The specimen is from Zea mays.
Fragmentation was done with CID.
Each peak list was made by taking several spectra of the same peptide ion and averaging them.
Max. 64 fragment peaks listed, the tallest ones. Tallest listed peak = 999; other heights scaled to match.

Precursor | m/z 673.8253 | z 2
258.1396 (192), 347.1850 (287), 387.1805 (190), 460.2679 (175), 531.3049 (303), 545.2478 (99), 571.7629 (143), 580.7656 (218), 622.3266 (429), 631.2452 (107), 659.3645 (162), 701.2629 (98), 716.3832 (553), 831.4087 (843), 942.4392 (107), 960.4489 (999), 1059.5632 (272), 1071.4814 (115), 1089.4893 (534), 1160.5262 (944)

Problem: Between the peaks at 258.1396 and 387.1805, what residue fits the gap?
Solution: A gap of 129.0409 fits glutamate (E), residue mass 129.0426.

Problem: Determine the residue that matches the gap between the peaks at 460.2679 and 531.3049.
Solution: That is a gap of 71.0370, so it matches alanine (A) (residue mass 71.0371).

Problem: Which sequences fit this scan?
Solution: SVAEEDGQALAEK (prob. 99%)

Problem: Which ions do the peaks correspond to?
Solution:
960.45 → y9
1160.53 → y11
831.41 → y8
716.38 → y7
1089.49 → y10
531.30 → y5
347.19 → y3
580.77 → y11²⁺
258.14 → b3
387.18 → b4
460.27 → y4
659.36 → y6
571.76 → y11-H2O²⁺
1071.48 → b11
631.25 → b6
942.44 → y9-H2O
545.25 → y10²⁺